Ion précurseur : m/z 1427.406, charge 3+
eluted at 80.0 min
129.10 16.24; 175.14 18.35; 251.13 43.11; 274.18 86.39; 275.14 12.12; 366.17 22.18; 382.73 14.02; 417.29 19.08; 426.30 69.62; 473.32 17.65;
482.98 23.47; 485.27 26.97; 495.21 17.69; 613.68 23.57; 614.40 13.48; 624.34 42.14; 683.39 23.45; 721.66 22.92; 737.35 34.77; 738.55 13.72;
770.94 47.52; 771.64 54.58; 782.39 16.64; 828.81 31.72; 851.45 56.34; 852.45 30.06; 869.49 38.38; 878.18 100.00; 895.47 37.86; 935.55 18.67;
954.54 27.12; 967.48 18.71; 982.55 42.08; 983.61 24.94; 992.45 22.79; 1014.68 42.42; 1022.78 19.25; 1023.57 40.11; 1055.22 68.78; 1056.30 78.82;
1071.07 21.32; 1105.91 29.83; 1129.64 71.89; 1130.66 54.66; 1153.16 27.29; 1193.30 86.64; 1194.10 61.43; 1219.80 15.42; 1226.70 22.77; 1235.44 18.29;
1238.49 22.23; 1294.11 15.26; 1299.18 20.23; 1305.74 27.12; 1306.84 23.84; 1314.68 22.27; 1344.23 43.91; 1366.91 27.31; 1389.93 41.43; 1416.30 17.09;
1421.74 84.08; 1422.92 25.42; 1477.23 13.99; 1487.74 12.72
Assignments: {"y1": 175.14, "y2": 274.18, "y9": 1014.68, "y10": 1129.64, "y11": 1226.70, "y13++": 721.66, "y14++": 770.94, "y16++": 878.18, "y17++": 935.55, "y19++": 1056.30, "y20++": 1105.91, "y22++": 1238.49, "y24++": 1366.91, "y26++": 1487.74, "y34+++": 1305.74, "b2": 251.13, "b3": 366.17, "b4": 495.21, "b5": 624.34, "b6": 737.35, "y7-H2O": 782.39, "b6 M+1": 738.55, "y10 M+1": 1130.66}
Putative peptide: LHDEEIQELQAQIQEQHVQIDVDVSKPDLTAALRDVR selected as M+1
Confidence: very likely
Bonds covered: 19 of 36; From protein: Vimentin (Vim, P20152); Taxon: Mus musculus; Observed mass: 4279.196 Da (M+1 peak); Order not shown by the fragments: L1-H2, Q7-A11, Q12-I13, Q14-E15, Q16-H17, Q19-I20, V22-D23, S25-K26, L29-D35

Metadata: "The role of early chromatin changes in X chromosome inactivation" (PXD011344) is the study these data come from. Taxonomy: Mus musculus. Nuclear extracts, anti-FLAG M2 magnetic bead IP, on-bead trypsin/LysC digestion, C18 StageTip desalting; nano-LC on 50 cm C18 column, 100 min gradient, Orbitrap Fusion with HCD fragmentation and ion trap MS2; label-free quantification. Sample conditions: strain: TX1072 female embryonic stem cell line or derived clone; material: embryonic stem cell nuclear extract; extract: anti-FLAG immunoprecipitation, on-bead digest. Digestion of the proteins employed trypsin. The measurements used Orbitrap Fusion as the mass spectrometer and HCD for fragmentation. Fragment masses are of low resolution, good to about 0.5 m/z.